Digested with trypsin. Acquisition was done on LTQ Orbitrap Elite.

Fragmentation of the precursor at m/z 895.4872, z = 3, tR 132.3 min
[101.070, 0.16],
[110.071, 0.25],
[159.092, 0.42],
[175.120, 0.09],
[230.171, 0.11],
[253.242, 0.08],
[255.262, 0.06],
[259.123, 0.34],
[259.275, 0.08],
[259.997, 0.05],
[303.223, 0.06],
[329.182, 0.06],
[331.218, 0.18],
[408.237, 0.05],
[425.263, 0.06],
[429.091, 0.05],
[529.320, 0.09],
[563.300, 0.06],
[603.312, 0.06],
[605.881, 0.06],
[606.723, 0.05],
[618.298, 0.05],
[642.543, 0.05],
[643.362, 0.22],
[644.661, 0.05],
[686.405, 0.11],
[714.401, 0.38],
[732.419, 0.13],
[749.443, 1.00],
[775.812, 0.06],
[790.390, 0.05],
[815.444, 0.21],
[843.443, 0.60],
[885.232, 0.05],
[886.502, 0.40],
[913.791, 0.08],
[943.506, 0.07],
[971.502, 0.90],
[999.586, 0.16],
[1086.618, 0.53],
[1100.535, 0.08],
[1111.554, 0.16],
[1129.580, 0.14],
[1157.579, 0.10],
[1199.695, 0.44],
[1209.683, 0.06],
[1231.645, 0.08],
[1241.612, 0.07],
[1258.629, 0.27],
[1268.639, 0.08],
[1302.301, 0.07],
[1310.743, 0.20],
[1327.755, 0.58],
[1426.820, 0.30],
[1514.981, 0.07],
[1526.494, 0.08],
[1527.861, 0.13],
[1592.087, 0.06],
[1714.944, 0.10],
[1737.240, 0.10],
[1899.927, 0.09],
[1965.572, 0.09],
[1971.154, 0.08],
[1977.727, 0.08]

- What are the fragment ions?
  175.120 [y1], 425.263 [y3], 749.443 [y6], 886.502 [y7], 999.586 [y8], 1086.618 [y9], 1199.695 [y10], 1327.755 [y11], 1426.820 [y12], 331.218 [b1], 529.320 [b3], 643.362 [b4], 714.401 [b5], 843.443 [b6], 971.502 [b7], 1157.579 [b8], 1258.629 [b9], 408.237 [y3-17], 732.419 [y6-17], 1310.743 [y11-17], 1241.612 [b9-17], 303.223 [a1], 686.405 [a5], 815.444 [a6], 943.506 [a7], 1129.580 [a8], 329.182 [int. TVQ], 101.070 [imm Q], 110.071 [imm H], 159.092 [imm W], 230.171 [cleaved tag]

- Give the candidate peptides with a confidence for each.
  [TMT6plex]-TPTNAEQWTVQLSIHPQVHLR 99%

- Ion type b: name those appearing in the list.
  b1, b3, b4, b5, b6, b7, b8 and b9.

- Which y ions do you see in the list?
  y1, y3, y6, y7, y8, y9, y10, y11 and y12.

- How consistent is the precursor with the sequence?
  The calculated m/z is 895.4872, so the error is 0.0 ppm.